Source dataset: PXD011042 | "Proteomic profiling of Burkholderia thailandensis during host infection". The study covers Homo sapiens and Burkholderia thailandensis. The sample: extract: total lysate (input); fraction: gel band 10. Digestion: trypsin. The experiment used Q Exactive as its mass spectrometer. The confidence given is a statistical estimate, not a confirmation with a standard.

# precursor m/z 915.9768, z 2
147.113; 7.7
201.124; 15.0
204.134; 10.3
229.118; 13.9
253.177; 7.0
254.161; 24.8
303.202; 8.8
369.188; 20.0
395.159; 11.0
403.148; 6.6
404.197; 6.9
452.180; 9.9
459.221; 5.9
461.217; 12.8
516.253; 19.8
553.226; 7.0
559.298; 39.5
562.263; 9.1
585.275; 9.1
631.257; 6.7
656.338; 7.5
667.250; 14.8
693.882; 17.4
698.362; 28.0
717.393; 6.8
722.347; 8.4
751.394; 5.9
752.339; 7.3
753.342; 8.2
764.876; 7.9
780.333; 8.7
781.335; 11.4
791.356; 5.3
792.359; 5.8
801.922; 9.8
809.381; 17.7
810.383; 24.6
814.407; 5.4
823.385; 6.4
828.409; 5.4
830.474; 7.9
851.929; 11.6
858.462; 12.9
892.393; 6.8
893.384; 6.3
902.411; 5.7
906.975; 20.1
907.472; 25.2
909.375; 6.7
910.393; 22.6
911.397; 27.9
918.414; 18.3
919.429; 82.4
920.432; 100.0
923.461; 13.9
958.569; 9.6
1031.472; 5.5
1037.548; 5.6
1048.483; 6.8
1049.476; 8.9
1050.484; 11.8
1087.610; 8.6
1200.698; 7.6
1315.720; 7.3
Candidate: DLTDADLEKLREEVGK
Chance of being right: 0.99
Not ruled out: nothing close
Monoisotopic mass: 1829.9371 Da
Precursor error: +1.1 ppm
Cleavages seen: 13 of 15
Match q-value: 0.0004
Protein match: Small ribosomal subunit protein uS13 (rpsM, Q2SU50)
Residues: 47-62
Species: Burkholderia thailandensis
Measured neutral mass: 1829.939 Da
Order not fixed by the main ion series: R11-E13
Labelled peaks:
147.113,y1
201.124,a2
204.134,y2
229.118,b2
303.202,y3
403.148,TDAD internal
631.257,b6
693.882,y12(2+)
717.393,y6
751.394,y13(2+)
764.876,b13(2+)
801.922,y14(2+)
814.407,b14(2+)
830.474,y7
858.462,y15(2+)
906.975,parent-18(2+)
907.472,parent-17(2+)
958.569,y8
1087.610,y9
1200.698,y10
1315.720,y11